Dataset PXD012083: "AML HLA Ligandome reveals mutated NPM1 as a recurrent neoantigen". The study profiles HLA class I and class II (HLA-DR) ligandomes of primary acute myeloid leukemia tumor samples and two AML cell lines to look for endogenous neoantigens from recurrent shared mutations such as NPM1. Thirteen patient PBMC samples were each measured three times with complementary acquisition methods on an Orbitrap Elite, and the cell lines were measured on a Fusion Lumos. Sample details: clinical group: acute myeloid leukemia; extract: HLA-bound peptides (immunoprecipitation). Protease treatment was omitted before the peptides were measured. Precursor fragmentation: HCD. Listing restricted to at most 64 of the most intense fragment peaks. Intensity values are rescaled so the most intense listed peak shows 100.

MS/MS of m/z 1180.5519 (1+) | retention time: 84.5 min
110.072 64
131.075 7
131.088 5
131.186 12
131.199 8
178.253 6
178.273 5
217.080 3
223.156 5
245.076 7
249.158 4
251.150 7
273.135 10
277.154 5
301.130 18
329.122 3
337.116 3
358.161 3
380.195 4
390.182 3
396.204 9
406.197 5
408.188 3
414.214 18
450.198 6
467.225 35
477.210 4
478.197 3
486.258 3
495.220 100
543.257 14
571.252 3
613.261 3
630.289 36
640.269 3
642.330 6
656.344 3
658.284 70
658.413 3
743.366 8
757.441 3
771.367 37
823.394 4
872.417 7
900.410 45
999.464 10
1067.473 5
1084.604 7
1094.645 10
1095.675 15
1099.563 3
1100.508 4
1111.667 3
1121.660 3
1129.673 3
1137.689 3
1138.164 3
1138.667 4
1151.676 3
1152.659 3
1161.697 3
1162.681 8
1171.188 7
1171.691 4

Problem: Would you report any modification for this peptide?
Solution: None to report.

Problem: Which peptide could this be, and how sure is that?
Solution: {"DELHYLEVY": "very high"}

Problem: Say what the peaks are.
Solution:
| m/z | ion |
|---|---|
| 110.072 | immonium H |
| 217.080 | a2 |
| 223.156 | internal LH-CO |
| 245.076 | b2 |
| 249.158 | internal YL-CO |
| 251.150 | internal LH |
| 273.135 | internal HY-CO |
| 277.154 | internal YL |
| 301.130 | internal HY |
| 358.161 | b3 |
| 380.195 | internal ELH |
| 406.197 | internal YLE |
| 414.214 | internal LHY |
| 467.225 | a4 |
| 477.210 | b4-H2O |
| 495.220 | b4 |
| 543.257 | internal ELHY |
| 630.289 | a5 |
| 640.269 | b5-H2O |
| 658.284 | b5 |
| 771.367 | b6 |
| 823.394 | y6 |
| 872.417 | a7 |
| 900.410 | b7 |

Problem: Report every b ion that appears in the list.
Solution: b2, b3, b4, b5, b6 and b7.